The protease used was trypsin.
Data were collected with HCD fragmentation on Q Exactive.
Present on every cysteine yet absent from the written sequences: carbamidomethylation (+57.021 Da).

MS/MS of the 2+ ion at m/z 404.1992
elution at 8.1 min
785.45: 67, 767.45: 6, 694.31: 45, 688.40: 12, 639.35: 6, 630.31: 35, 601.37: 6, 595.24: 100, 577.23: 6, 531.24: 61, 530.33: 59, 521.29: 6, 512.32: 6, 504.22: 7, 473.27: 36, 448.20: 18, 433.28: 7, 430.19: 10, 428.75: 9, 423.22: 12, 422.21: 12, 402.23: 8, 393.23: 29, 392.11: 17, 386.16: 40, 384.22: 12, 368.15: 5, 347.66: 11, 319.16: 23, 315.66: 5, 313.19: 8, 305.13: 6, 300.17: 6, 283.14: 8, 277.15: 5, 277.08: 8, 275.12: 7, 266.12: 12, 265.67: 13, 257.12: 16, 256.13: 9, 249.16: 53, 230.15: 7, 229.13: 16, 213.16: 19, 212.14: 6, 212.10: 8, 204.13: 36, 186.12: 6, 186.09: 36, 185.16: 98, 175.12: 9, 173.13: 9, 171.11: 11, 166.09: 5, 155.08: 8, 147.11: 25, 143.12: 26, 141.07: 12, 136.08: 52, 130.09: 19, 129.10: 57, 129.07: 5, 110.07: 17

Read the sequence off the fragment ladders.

The neutral mass calculated from the precursor m/z 404.1992 and charge 2+ is 806.384 Da.

y ions in order from the C-terminus, measured from water plus a proton (19.018):
y1 147.11: +128.09 = K
y2 204.13: +57.02 = G
y3 319.16: +115.03 = D
y4 448.20: +129.04 = E
y5 595.24: +147.04 = M(+15.99)
y6 694.31: +99.07 = V
From the final y ion to the whole peptide (MH+): 113.08 = L/I

The peptide matched here is LVM[Oxidation]EDGK; its mass is calculated as 806.384 Da. The masses do not tell L from I, so that choice is not read from the ladders.

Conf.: near certain, 99%
Fragment matches: y(1) = 147.11, y(2) = 204.13, y(3) = 319.16, y(4) = 448.20, y(5) = 595.24, y(6) = 694.31, y(6)(2+) = 347.66, b(2) = 213.16, y(1)-H2O = 129.10, y(1)-NH3 = 130.09, y(2)-H2O = 186.12, y(4)-H2O = 430.19, y(5)-CH4SO = 531.24, y(5)-H2O = 577.23, y(6)-CH4SO = 630.31, y(6)-CH4SO(2+) = 315.66, a(2) = 185.16, internal M[Oxidation]ED = 392.11